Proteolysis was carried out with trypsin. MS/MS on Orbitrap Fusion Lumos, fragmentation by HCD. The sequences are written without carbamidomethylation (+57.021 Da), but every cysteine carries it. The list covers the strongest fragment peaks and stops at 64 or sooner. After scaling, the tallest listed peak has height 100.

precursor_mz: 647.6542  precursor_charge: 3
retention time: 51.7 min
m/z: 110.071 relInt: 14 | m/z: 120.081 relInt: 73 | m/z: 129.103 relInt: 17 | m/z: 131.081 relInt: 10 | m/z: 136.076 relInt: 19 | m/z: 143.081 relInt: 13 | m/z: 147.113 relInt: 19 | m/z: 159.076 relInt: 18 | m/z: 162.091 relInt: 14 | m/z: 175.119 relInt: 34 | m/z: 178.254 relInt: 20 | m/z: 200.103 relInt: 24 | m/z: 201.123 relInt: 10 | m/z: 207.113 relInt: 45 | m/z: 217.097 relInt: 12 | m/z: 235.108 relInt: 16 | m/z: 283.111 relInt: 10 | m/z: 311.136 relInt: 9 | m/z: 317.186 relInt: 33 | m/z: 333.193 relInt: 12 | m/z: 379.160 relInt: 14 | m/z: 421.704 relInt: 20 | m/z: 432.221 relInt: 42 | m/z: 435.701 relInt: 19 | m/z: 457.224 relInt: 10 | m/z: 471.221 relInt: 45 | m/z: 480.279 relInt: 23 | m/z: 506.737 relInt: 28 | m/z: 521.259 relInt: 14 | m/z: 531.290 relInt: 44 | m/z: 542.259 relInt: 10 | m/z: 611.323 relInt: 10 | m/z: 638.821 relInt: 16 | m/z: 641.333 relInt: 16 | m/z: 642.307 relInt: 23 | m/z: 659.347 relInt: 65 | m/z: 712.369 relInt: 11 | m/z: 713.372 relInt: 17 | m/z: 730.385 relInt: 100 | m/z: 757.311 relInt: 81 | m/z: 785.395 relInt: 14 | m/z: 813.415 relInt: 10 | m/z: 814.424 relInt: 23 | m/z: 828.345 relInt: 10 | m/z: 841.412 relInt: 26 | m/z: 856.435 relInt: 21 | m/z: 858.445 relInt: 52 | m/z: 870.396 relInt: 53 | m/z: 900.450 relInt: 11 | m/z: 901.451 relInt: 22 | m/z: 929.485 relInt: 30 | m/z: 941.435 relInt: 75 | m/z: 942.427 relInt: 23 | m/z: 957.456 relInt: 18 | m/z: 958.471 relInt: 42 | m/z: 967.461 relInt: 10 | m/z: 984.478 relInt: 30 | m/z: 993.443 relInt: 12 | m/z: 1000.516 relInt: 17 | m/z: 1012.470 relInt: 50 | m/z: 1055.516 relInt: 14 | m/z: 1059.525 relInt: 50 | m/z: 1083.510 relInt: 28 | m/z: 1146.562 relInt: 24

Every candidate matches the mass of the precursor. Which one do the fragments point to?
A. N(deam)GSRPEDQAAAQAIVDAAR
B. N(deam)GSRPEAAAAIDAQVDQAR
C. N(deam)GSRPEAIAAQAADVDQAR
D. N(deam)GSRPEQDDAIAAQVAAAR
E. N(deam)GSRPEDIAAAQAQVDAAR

Answer E: N(deam)GSRPEDIAAAQAQVDAAR. b and y ions matched in the spectrum: 5 for A, 1 for B, 1 for C, 1 for D and 18 for E.

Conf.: fairly high
Fragment ions: {"internal AA": 143.08, "y1": 175.12, "internal AQ": 200.10, "b7^2+": 379.16, "y4": 432.22, "b8^2+": 435.70, "b9^2+": 471.22, "b10^2+": 506.74, "y5": 531.29, "b11^2+": 542.26, "y6-H2O": 641.33, "y6": 659.35, "y7-H2O": 712.37, "y7": 730.39, "b7": 757.31, "y8-NH3": 841.41, "y8": 858.45, "b8": 870.40, "y9": 929.49, "b9": 941.44, "a10": 984.48, "y10": 1000.52, "b10": 1012.47, "a11": 1055.52, "b11": 1083.51}